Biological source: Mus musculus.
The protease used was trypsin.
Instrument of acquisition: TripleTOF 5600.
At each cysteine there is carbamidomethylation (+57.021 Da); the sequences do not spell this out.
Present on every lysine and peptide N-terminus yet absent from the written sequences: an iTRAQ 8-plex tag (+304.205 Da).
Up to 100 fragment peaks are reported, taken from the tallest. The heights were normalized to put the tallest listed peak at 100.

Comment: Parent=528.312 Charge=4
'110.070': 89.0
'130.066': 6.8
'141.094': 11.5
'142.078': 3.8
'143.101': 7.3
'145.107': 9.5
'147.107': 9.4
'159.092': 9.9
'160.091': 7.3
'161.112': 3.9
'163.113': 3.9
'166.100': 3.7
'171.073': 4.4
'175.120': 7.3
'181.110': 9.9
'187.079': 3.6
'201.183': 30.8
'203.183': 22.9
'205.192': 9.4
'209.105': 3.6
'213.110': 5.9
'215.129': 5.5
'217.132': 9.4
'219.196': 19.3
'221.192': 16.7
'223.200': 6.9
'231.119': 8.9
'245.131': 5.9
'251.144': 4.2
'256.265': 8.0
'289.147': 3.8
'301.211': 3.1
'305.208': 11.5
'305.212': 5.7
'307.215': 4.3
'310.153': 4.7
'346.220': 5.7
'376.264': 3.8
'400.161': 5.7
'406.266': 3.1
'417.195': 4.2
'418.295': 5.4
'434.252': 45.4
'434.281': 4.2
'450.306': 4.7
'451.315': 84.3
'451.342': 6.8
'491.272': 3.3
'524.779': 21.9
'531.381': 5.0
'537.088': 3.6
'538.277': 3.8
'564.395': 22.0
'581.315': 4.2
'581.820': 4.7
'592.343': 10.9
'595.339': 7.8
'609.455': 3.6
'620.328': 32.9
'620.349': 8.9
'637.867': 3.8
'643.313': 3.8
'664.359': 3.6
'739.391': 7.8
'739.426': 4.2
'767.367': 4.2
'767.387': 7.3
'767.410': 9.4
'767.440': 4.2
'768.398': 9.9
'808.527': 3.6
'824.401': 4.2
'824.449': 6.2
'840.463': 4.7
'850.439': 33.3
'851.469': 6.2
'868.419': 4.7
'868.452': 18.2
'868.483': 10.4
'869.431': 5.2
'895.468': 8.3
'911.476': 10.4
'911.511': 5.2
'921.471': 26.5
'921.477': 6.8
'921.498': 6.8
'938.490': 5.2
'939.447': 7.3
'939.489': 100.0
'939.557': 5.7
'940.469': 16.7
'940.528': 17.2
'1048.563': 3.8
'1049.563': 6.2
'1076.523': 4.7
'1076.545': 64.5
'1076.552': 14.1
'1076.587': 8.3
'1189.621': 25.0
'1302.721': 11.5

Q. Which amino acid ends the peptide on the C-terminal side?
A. K, lysine.

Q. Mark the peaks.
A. y1 at 451.315 | y2 at 564.395 | y4 at 808.527 | b1 at 434.252 | b2 at 620.328 | b3 at 767.410 | b4 at 868.452 | b5 at 939.489 | b6 at 1076.545 | b7 at 1189.621 | b8 at 1302.721 | b4-H2O at 850.439 | b5-H2O at 921.477 | a1 at 406.266 | a2 at 592.343 | int(AH-CO) at 181.110 | int(AH) at 209.105 | int(TAH) at 310.153 | immonium H at 110.070 | immonium W at 159.092 | intact tag at 305.212

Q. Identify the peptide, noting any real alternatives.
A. EWFTAHIIPFLK
Conf.: 0.99
Next best: none found

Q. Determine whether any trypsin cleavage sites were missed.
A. There are none.

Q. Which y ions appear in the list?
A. y1, y2 and y4.

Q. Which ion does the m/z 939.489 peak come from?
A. What appears at m/z 939.489 is b5, namely the first 5 residues (EWFTA), charge 1+.